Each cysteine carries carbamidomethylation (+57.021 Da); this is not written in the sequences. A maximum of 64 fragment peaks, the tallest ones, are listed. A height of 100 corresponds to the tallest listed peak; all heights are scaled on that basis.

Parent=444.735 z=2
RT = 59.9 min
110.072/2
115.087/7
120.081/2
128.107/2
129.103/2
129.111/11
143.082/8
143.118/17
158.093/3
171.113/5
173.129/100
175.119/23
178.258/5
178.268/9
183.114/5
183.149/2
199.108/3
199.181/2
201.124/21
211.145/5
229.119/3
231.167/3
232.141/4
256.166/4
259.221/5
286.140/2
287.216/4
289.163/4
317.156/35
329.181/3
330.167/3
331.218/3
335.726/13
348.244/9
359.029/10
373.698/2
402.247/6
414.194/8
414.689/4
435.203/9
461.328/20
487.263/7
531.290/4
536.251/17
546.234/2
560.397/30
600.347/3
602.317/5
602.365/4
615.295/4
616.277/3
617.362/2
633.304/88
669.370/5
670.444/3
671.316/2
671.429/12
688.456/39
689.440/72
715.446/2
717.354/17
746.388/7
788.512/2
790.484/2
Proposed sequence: AALPTMER 99%
Elemental formula: C37H65N11O12S | Taxon: Rhizobium etli | Order not fixed by the main ion series: M6-E7
Labelled peaks:
m/z 175.12: y1
m/z 435.20: y3
m/z 536.25: y4
m/z 633.30: y5
m/z 317.16: y5²⁺
m/z 746.39: y6
m/z 373.70: y6²⁺
m/z 143.08: b2
m/z 256.17: b3
m/z 158.09: y1-NH3
m/z 615.30: y5-H2O
m/z 616.28: y5-NH3
m/z 115.09: a2

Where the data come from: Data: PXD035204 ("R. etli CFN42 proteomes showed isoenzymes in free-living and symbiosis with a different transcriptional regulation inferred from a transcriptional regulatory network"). The sample material stems from Rhizobium etli CFN 42. Experimental condition: strain: CFN42; material: free-living cells; setting: free-living culture; time: 6 h growth; medium: minimal medium with ammonium chloride and succinate. Enzyme used for proteolysis: trypsin. The mass spectrometer used was LTQ, with HCD as the fragmentation method.